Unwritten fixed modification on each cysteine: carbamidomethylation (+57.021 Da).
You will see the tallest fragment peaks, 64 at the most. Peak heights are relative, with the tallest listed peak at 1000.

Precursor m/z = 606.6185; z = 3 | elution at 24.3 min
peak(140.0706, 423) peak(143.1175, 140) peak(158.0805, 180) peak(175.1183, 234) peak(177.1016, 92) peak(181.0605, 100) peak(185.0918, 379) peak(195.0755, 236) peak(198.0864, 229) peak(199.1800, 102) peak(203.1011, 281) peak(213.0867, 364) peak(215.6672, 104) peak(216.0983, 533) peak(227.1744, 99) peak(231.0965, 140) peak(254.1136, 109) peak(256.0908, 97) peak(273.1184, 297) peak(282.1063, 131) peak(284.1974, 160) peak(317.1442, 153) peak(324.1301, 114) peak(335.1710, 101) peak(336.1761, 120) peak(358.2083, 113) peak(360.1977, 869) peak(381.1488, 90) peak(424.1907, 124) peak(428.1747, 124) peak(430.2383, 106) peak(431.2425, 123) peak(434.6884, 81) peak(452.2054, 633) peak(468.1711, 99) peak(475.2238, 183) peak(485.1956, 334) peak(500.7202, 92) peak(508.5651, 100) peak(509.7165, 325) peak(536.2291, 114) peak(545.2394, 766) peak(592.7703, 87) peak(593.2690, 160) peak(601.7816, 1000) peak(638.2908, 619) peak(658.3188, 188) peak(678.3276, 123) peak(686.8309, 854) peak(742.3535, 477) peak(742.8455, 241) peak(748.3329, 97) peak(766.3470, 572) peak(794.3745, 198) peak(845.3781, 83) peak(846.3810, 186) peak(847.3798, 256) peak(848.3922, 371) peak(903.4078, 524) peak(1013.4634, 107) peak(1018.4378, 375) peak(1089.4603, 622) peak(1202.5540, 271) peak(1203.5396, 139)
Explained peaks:
  175.1183 y(1)
  360.1977 y(3)
  475.2238 y(4)
  638.2908 y(5)
  766.3470 y(6)
  903.4078 y(7)
  452.2054 y(7)++
  1018.4378 y(8)
  509.7165 y(8)++
  1089.4603 y(9)
  545.2394 y(9)++
  1202.5540 y(10)
  601.7816 y(10)++
  658.3188 y(11)++
  686.8309 y(12)++
  794.3745 y(14)++
  231.0965 b(2)
  748.3329 y(6)-H2O
  500.7202 y(8)-H2O++
  536.2291 y(9)-H2O++
  592.7703 y(10)-H2O++
  593.2690 y(10)-NH3++
  678.3276 y(12)-NH3++
  742.3535 y(13)-NH3++
  213.0867 b(2)-H2O
  428.1747 b(4)-H2O
  485.1956 b(5)-H2O
  203.1011 a(2)
  198.0864 int. SQ-H2O
  199.1800 int. II-CO
  216.0983 int. SQ
  227.1744 int. II
  273.1184 int. SQG
  284.1974 int. GII
  317.1442 int. TSQ
  324.1301 int. ADH
  381.1488 int. DHQ
Interpretation: ETSQGIIADHQYDGQR
Confidence in the match: almost certain
Alternatives: n/a
Modifications: none; Chemical formula: C75H116N24O29; Calculated mass: 1816.8340 Da; Precursor error: -0.2 ppm; Explained intensity: 74%; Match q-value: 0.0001; Protein match: Catalase (ASPBRDRAFT_130627, A0A1L9UD77); Observed mass: 1816.834 Da; Order not fixed by the main ion series: E1-T2, S3-Q4, G14-Q15

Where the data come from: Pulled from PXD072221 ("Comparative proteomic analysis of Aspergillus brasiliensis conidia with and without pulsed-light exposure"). Sample species: Aspergillus brasiliensis CBS 101740. Proteolytic enzyme: trypsin. Instrument = Q Exactive HF.